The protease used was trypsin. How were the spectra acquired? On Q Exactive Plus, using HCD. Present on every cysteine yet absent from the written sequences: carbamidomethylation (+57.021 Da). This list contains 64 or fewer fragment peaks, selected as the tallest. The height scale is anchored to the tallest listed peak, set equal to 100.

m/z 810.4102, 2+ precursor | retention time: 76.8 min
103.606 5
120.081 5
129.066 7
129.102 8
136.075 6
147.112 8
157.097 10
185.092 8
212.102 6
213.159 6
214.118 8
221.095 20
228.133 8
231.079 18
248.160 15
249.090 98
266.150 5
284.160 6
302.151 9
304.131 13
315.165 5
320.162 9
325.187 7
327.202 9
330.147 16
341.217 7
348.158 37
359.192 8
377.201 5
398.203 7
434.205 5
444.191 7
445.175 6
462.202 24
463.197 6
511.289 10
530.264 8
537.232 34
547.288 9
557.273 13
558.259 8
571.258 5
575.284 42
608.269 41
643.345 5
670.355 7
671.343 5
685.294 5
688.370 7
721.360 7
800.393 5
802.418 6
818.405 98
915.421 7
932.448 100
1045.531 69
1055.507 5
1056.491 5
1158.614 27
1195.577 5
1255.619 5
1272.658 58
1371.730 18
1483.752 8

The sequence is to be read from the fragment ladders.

Precursor m/z 810.4102, charge 2+, neutral mass 1618.806 Da.

Reading the y ions from the C-terminus, with water plus a proton (19.018) as the start:
y1 147.112: +128.094 = K
y2 248.160: +101.048 = T
y3 377.201: +129.041 = E
y4 537.232: +160.031 = C(+57.02)
y5 608.269: +71.037 = A
y7 818.405: +210.136 = a gap (could be L/I + P, in either order)
y8 932.448: +114.043 = N
y9 1045.531: +113.083 = L/I
y10 1158.614: +113.083 = L/I
y11 1272.658: +114.044 = N
y12 1371.730: +99.072 = V
Taking the last y ion from MH+ leaves 248.08 = a gap (could be M(+15.99) + T, in either order)

Beginning at a proton (1.007), read the b ions from the N-terminus:
b2 249.090: +248.083 = a gap (could be M(+15.99) + T, in either order)
b3 348.158: +99.068 = V
b4 462.202: +114.044 = N
b5 575.284: +113.082 = L/I
b6 688.370: +113.086 = L/I
b7 802.418: +114.048 = N

These singly charged ions give only part of the sequence: <gap 248.083>VNLLN<gap 210.136>ACETK. Read L as L or I.

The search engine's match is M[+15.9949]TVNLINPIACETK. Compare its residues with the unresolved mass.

248.083 Da is M[+15.9949]T, whose residues add up to 248.083.
210.136 Da is PI, whose residues add up to 210.137.
The peptide's calculated mass is 1618.806 Da.

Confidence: firm
Peak annotations:
129.102	y1-H2O
147.112	y1
185.092	b2-CH4SO
212.102	internal-NP
214.118	internal-VN
221.095	a2
228.133	internal-NL
231.079	b2-H2O
248.160	y2
249.090	b2
284.160	b3-CH4SO
315.165	internal-TVN
320.162	a3
325.187	internal-INP
327.202	internal-VNL
330.147	b3-H2O
341.217	internal-NLI
348.158	b3
359.192	y3-H2O
377.201	y3
398.203	b4-CH4SO
434.205	a4
444.191	b4-H2O
445.175	b4-NH3
462.202	b4
511.289	b5-CH4SO
537.232	y4
547.288	a5
557.273	b5-H2O
558.259	b5-NH3
575.284	b5
608.269	y5
670.355	b6-H2O
671.343	b6-NH3
688.370	b6
800.393	y7-H2O
802.418	b7
818.405	y7
915.421	y8-NH3
932.448	y8
1045.531	y9
1158.614	y10
1272.658	y11
1371.730	y12